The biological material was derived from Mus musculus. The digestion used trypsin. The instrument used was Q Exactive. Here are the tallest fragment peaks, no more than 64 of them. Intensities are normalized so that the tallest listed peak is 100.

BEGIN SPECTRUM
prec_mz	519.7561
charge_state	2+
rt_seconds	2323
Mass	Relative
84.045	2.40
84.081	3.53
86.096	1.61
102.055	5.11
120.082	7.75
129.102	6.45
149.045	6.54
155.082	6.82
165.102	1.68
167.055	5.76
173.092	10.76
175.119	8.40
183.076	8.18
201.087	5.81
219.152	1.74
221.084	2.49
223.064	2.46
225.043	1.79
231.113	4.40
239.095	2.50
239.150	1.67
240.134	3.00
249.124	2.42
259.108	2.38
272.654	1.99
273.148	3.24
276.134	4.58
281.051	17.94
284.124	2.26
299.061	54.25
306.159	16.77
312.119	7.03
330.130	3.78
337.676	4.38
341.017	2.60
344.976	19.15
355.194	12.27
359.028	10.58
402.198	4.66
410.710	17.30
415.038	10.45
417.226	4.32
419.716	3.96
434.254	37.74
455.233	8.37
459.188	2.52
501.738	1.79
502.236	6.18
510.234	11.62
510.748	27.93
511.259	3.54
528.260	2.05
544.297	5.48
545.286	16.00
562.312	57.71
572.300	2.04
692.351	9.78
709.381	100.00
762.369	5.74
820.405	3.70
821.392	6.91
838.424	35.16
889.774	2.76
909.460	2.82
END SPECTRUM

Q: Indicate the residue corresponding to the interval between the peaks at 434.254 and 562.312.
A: The difference is 128.058, which corresponds to glutamine (Q), residue mass 128.059.

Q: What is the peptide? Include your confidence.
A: EAEFQKMR 99%

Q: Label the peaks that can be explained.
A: y1 175.119 | y2 306.159 | y3 434.254 | y4 562.312 | y5 709.381 | y5++ 355.194 | y6 838.424 | y6++ 419.716 | y7 909.460 | y7++ 455.233 | b2 201.087 | b3 330.130 | y3-NH3 417.226 | y4-NH3 545.286 | y4-NH3++ 273.148 | y5-NH3 692.351 | y6-H2O 820.405 | y6-NH3 821.392 | y6-H2O++ 410.710 | b2-H2O 183.076 | b3-H2O 312.119 | b4-H2O 459.188 | a1 102.055 | a2 173.092 | p-H2O++ 510.748 | int(FQ) 276.134 | imm. E-H2O 84.045 | imm. K-NH3 84.081 | imm. F 120.082

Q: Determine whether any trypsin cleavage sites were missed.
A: 1, located after K6.

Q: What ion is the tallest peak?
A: The ion y5 gives the peak at m/z 709.381; it corresponds to the last 5 residues (FQKMR), charge 1+.

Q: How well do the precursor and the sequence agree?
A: The deviation from the calculated m/z of 519.7555 is +1.2 ppm.